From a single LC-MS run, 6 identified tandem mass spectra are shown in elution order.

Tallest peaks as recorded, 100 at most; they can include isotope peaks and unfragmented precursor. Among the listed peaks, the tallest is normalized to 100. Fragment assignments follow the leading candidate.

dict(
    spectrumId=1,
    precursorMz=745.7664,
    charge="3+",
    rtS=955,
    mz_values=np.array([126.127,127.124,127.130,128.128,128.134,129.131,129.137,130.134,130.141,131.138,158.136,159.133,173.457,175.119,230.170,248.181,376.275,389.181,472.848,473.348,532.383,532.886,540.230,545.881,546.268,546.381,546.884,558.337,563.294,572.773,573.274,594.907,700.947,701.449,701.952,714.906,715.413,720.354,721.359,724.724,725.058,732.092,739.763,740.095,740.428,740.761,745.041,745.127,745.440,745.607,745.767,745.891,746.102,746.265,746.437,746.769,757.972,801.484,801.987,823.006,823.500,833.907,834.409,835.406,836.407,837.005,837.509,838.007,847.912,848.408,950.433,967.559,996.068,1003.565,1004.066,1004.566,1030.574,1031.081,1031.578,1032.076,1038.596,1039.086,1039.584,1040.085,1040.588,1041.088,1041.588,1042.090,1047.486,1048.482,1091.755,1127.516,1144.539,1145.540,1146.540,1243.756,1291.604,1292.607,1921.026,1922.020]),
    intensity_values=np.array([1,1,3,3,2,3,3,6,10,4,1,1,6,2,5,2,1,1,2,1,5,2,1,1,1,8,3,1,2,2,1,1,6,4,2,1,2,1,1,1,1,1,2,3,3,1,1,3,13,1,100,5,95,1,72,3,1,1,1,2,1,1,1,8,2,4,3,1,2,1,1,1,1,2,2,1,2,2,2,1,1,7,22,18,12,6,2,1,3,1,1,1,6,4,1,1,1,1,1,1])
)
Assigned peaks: 175.119 y1 +R; 563.294 y5; 721.359 y7 +SA; 835.406 y8 +N; 950.433 y9 +D; 1047.486 y10 +P; 1144.539 y11 +P; 572.773 y11++; 1291.604 y12 +F; 472.848 b2++ +[TMT6plex]-K[TMT6plex]K[TMT6plex]; 1091.755 b3 +F; 546.381 b3++; 594.907 b4++ +P; 700.947 b6++ +PD; 757.972 b7++ +N; 801.484 b8++ +S; 837.005 b9++ +A; 1031.081 b13++; 546.268 y5-NH3; 1127.516 y11-NH3; 739.763 precursor-H2O+++; 740.095 precursor-NH3+++; 745.767 precursor+++; 389.181 int. APYG; 230.170 intact tag; 126.127 reporter; 127.124 reporter; 127.130 reporter; 128.128 reporter; 128.134 reporter; 129.131 reporter; 129.137 reporter; 130.134 reporter; 130.141 reporter; 131.138 reporter; 473.348 b2++ iso1; 546.884 b3++ iso1; 573.274 y11++ iso1; 701.449 b6++ iso1; 701.952 b6++ iso2; 740.428 precursor-NH3+++ iso1; 740.761 precursor-NH3+++ iso2; 746.102 precursor+++ iso1; 746.437 precursor+++ iso2; 746.769 precursor+++ iso3; 801.987 b8++ iso1; 836.407 y8 iso1; 837.509 b9++ iso1; 838.007 b9++ iso2; 1031.578 b13++ iso1; 1032.076 b13++ iso2; 1048.482 y10 iso1; 1145.540 y11 iso1; 1146.540 y11 iso2; 1292.607 y12 iso1
Sequences that fit:
1. [TMT6plex]-K[TMT6plex]K[TMT6plex]FPPDNSAPYGAR (almost certain)
Formula: C94[13C]12H166N23[15N]3O26
Protein match: Fructose-1,6-bisphosphatase 1 (FBP1, P09467)
Position in protein: 231-244

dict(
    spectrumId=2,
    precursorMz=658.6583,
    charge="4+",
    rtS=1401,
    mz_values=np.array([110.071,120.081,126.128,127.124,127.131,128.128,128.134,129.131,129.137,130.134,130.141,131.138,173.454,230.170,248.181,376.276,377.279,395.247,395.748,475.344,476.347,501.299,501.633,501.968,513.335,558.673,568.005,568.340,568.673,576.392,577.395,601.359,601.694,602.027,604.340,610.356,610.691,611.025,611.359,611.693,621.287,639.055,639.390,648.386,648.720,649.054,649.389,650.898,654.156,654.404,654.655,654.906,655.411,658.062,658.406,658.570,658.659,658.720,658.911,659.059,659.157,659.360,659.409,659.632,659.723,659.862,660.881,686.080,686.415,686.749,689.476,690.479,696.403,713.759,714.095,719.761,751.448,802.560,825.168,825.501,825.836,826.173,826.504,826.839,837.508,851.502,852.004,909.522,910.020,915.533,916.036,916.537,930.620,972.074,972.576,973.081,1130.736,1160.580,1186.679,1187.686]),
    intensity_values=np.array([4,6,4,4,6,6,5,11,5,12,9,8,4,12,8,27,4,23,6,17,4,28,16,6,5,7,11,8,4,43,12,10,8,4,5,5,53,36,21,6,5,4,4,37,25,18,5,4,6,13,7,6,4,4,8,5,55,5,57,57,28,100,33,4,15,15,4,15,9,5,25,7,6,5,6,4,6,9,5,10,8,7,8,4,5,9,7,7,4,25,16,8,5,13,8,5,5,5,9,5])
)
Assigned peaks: 376.276 y1 +K[TMT6plex]; 475.344 y2 +V; 576.392 y3 +T; 689.476 y4 +L; 802.560 y5 +L; 930.620 y6 +Q; 1130.736 y8 +TV; 751.448 b7++; 501.299 b7+++; 851.502 b9++ +TV; 568.005 b9+++; 915.533 b10++ +Q; 610.691 b10+++; 972.074 b11++ +L; 648.386 b11+++; 686.080 b12+++ +L; 719.761 b13+++ +T; 654.156 precursor-H2O++++; 654.404 precursor-NH3++++; 658.659 precursor++++; 230.170 intact tag; 126.128 reporter; 127.124 reporter; 127.131 reporter; 128.128 reporter; 128.134 reporter; 129.131 reporter; 129.137 reporter; 130.134 reporter; 130.141 reporter; 131.138 reporter; 377.279 y1 iso1; 476.347 y2 iso1; 501.633 b7+++ iso1; 501.968 b7+++ iso2; 568.340 b9+++ iso1; 568.673 b9+++ iso2; 577.395 y3 iso1; 611.025 b10+++ iso1; 611.359 b10+++ iso2; 611.693 b10+++ iso3; 648.720 b11+++ iso1; 649.054 b11+++ iso2; 649.389 b11+++ iso3; 654.655 precursor-NH3++++ iso1; 654.906 precursor-NH3++++ iso2; 658.911 precursor++++ iso1; 659.157 precursor++++ iso2; 659.409 precursor++++ iso3; 686.415 b12+++ iso1; 686.749 b12+++ iso2; 690.479 y4 iso1; 852.004 b9++ iso1; 916.036 b10++ iso1; 916.537 b10++ iso2; 972.576 b11++ iso1; 973.081 b11++ iso2
Sequences that fit:
1. [TMT6plex]-DK[TMT6plex]TEK[TMT6plex]PDTVQLLTVK[TMT6plex] (almost certain)
Formula: C107[13C]16H211N23[15N]4O34
Protein match: A-kinase anchor protein 12 (AKAP12, Q02952)
Position in protein: 188-202

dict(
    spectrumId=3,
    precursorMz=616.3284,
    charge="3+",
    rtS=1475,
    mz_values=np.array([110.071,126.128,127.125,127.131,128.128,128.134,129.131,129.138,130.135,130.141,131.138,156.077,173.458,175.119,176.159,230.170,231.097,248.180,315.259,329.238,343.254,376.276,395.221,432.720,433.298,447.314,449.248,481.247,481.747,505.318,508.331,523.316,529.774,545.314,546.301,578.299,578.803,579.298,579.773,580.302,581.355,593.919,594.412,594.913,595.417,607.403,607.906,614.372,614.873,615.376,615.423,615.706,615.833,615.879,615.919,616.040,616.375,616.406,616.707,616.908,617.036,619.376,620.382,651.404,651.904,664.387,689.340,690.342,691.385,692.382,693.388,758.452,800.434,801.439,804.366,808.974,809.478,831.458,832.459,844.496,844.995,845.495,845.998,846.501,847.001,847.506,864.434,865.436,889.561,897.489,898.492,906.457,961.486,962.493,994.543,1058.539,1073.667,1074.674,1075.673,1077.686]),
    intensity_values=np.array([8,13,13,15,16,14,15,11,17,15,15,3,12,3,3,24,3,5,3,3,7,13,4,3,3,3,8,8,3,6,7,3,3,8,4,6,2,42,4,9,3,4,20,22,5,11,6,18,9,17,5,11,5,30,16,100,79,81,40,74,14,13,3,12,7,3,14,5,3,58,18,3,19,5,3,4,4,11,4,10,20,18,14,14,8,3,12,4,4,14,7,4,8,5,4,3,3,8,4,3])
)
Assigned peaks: 376.276 y1 +K[TMT6plex]; 505.318 y2 +E; 864.434 y5 +PM[Oxidation]D; 432.720 y5++; 961.486 y6 +P; 481.247 y6++; 1058.539 y7 +P; 529.774 y7++; 578.299 y8++ +P; 579.298 b3 +[TMT6plex]-SFD; 692.382 b4 +I; 800.434 y5-CH4SO; 897.489 y6-CH4SO; 449.248 y6-CH4SO++; 994.543 y7-CH4SO; 546.301 y8-CH4SO++; 664.387 a4; 230.170 intact tag; 126.128 reporter; 127.125 reporter; 127.131 reporter; 128.128 reporter; 128.134 reporter; 129.131 reporter; 129.138 reporter; 130.135 reporter; 130.141 reporter; 131.138 reporter; 481.747 y6++ iso1; 578.803 y8++ iso1; 580.302 b3 iso1; 693.388 b4 iso1; 801.439 y5-CH4SO iso1; 865.436 y5 iso1; 898.492 y6-CH4SO iso1; 962.493 y6 iso1
Sequences that fit:
1. [TMT6plex]-SFDIPPPPM[Oxidation]DEK[TMT6plex] (almost certain)
Formula: C78[13C]8H133N15[15N]2O25S
Protein match: Phosphoglycerate mutase 2 (PGAM2, P15259)
Position in protein: 118-129

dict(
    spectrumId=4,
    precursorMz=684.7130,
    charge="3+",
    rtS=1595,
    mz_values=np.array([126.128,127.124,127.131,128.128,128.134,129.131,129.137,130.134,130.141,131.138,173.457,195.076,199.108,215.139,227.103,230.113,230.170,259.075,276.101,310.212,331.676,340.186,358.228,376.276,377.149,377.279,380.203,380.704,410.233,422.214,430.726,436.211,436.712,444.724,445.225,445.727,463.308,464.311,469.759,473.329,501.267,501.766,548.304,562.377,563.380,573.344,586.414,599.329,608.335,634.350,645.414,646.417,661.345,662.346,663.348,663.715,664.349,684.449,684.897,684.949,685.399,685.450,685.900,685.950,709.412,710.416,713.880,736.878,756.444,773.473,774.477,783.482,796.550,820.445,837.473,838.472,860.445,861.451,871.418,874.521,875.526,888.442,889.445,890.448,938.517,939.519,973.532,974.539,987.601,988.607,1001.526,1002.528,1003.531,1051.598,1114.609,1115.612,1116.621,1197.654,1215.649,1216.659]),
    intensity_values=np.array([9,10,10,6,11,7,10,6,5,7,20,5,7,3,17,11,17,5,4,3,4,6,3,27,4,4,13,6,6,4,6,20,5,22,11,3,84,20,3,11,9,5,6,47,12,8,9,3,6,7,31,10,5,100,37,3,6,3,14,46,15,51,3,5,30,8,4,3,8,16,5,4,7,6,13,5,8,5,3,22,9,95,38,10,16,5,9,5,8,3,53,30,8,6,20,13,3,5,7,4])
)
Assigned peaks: 376.276 y1 +K[TMT6plex]; 463.308 y2 +S; 562.377 y3 +V; 709.412 y4 +M[Oxidation]; 837.473 y5 +Q; 938.517 y6 +T; 469.759 y6++; 1051.598 y7 +L; 548.304 b4; 662.346 b5 +N; 888.442 b7 +PE; 1001.526 b8 +L; 1114.609 b9 +L; 1215.649 b10 +T; 645.414 y4-CH4SO; 773.473 y5-CH4SO; 820.445 y5-NH3; 410.233 y5-H2O++; 874.521 y6-CH4SO; 987.601 y7-CH4SO; 871.418 b7-NH3; 1197.654 b10-H2O; 634.350 a5; 860.445 a7; 973.532 a8; 199.108 int. PE-CO; 215.139 int. LT; 227.103 int. PE; 230.113 int. TQ; 276.101 int. QM[Oxidation]; 340.186 int. PEL; 377.149 int. TQM[Oxidation]; 230.170 intact tag; 126.128 reporter; 127.124 reporter; 127.131 reporter; 128.128 reporter; 128.134 reporter; 129.131 reporter; 129.137 reporter; 130.134 reporter; 130.141 reporter; 131.138 reporter; 377.279 y1 iso1; 464.311 y2 iso1; 563.380 y3 iso1; 646.417 y4-CH4SO iso1; 663.348 b5 iso1; 664.349 b5 iso2; 710.416 y4 iso1; 774.477 y5-CH4SO iso1; 838.472 y5 iso1; 861.451 a7 iso1; 875.526 y6-CH4SO iso1; 889.445 b7 iso1; 890.448 b7 iso2; 939.519 y6 iso1; 974.539 a8 iso1; 988.607 y7-CH4SO iso1; 1002.528 b8 iso1; 1003.531 b8 iso2; 1115.612 b9 iso1; 1116.621 b9 iso2; 1216.659 b10 iso1
Sequences that fit:
1. [TMT6plex]-FGGGNPELLTQM[Oxidation]VSK[TMT6plex] (almost certain)
Formula: C85[13C]8H152N20[15N]2O27S
Protein match: Trifunctional enzyme subunit alpha, mitochondrial (HADHA, P40939)
Position in protein: 611-625
Looks chimeric with: [TMT6plex]-TLEPIPLK[TMT6plex] (2+, m/z 684.95): 573.344 b3; 586.414 y3; 783.482 b5; 796.550 y5

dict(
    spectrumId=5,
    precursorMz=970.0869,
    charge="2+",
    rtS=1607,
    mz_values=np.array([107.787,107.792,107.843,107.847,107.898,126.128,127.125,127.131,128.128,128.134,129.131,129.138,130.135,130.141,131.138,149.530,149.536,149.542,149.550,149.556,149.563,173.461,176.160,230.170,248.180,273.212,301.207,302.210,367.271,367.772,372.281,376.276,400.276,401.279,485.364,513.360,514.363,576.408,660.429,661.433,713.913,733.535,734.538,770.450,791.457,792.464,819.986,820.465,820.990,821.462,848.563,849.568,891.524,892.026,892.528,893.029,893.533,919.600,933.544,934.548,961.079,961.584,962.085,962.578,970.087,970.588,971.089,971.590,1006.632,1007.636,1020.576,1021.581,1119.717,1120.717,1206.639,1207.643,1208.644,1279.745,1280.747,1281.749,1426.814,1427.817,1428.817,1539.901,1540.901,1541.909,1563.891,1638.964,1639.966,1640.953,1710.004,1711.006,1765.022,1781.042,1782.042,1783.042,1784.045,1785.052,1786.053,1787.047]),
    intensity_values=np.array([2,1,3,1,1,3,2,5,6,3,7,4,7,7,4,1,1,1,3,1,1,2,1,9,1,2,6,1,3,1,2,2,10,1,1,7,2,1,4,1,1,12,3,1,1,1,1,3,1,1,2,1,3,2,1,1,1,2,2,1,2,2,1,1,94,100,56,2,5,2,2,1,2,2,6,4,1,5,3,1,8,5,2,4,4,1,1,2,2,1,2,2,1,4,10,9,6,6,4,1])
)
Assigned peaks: 376.276 y1 +K[TMT6plex]; 733.535 y2 +K[TMT6plex]; 848.563 y3 +D; 919.600 y4 +A; 1006.632 y5 +S; 1119.717 y6 +L; 1279.745 y7 +C[Carbamidomethyl]; 1426.814 y8 +F; 713.913 y8++; 1539.901 y9 +I; 770.450 y9++; 1638.964 y10 +V; 819.986 y10++; 301.207 b1 +[TMT6plex]-A; 400.276 b2 +V; 513.360 b3 +I; 660.429 b4 +F; 820.465 b5 +C[Carbamidomethyl]; 933.544 b6 +L; 1020.576 b7 +S; 1206.639 b9 +AD; 1563.891 b10 +K[TMT6plex]; 273.212 a1; 372.281 a2; 485.364 a3; 792.464 a5; 961.079 precursor-H2O++; 970.087 precursor++; 230.170 intact tag; 126.128 reporter; 127.125 reporter; 127.131 reporter; 128.128 reporter; 128.134 reporter; 129.131 reporter; 129.138 reporter; 130.135 reporter; 130.141 reporter; 131.138 reporter; 302.210 b1 iso1; 401.279 b2 iso1; 514.363 b3 iso1; 661.433 b4 iso1; 734.538 y2 iso1; 821.462 b5 iso1; 849.568 y3 iso1; 934.548 b6 iso1; 961.584 precursor-H2O++ iso1; 962.085 precursor-H2O++ iso2; 962.578 precursor-H2O++ iso3; 970.588 precursor++ iso1; 971.089 precursor++ iso2; 971.590 precursor++ iso3; 1007.636 y5 iso1; 1021.581 b7 iso1; 1120.717 y6 iso1; 1207.643 b9 iso1; 1208.644 b9 iso2; 1280.747 y7 iso1; 1281.749 y7 iso2; 1427.817 y8 iso1; 1428.817 y8 iso2; 1540.901 y9 iso1; 1541.909 y9 iso2; 1639.966 y10 iso1
Sequences that fit:
1. [TMT6plex]-AVIFC[Carbamidomethyl]LSADK[TMT6plex]K[TMT6plex] (almost certain)
Formula: C80[13C]12H154N17[15N]3O22S
Protein match: Destrin (DSTN, P60981)
Position in protein: 35-45

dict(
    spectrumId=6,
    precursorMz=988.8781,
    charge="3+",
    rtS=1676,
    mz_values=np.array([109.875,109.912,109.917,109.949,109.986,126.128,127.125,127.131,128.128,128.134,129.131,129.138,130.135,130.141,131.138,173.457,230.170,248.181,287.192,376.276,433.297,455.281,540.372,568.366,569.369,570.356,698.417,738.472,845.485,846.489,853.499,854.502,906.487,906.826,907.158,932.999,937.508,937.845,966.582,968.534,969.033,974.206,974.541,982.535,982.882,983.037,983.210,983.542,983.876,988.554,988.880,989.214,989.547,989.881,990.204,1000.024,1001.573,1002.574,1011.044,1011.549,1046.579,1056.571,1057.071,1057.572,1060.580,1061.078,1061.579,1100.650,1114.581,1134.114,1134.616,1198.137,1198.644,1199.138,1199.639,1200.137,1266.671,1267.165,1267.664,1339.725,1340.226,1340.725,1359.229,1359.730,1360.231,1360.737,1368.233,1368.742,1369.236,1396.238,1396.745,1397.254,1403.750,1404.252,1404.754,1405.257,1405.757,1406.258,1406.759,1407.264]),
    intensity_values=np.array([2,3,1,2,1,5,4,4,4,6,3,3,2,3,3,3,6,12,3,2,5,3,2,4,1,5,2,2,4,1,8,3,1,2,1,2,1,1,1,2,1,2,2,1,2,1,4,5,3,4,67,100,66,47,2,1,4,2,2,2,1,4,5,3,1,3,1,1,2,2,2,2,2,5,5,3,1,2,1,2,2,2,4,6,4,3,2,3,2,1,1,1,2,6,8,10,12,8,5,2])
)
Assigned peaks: 376.276 y1 +K[TMT6plex]; 433.297 y2 +G; 570.356 y3 +H; 698.417 y4 +Q; 845.485 y5 +F; 1001.573 y7 +GV; 1100.650 y8 +V; 932.999 b16++; 982.535 b17++ +V; 1011.044 b18++ +G; 1060.580 b19++ +V; 1134.114 b20++ +F; 1198.137 b21++ +Q; 1266.671 b22++ +H; 982.882 precursor-H2O+++; 983.210 precursor-NH3+++; 988.880 precursor+++; 230.170 intact tag; 126.128 reporter; 127.125 reporter; 127.131 reporter; 128.128 reporter; 128.134 reporter; 129.131 reporter; 129.138 reporter; 130.135 reporter; 130.141 reporter; 131.138 reporter; 846.489 y5 iso1; 983.037 b17++ iso1; 983.542 precursor-NH3+++ iso1; 983.876 precursor-NH3+++ iso2; 989.214 precursor+++ iso1; 989.547 precursor+++ iso2; 989.881 precursor+++ iso3; 1002.574 y7 iso1; 1011.549 b18++ iso1; 1061.078 b19++ iso1; 1061.579 b19++ iso2; 1134.616 b20++ iso1; 1198.644 b21++ iso1; 1199.138 b21++ iso2; 1199.639 b21++ iso3; 1267.165 b22++ iso1; 1267.664 b22++ iso2
Sequences that fit:
1. [Acetyl]-AK[TMT6plex]AAAIGIDLGTTYSC[Carbamidomethyl]VGVFQHGK[TMT6plex] (highly likely)
Formula: C127[13C]8H216N32[15N]2O38S
Protein match: Heat shock 70 kDa protein 1A (HSPA1A, P0DMV8)
Position in protein: 2-25

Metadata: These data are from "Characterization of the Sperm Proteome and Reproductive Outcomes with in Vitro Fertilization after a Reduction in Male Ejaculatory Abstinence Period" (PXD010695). Sample species: Homo sapiens. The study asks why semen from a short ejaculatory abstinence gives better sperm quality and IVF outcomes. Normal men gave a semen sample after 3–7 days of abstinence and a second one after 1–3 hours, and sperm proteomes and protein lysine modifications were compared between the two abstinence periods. Conditions of this sample: material: sperm from semen; clinical group: normal. The enzyme used for digestion was trypsin. Instrument: Orbitrap Fusion (fragmentation by HCD).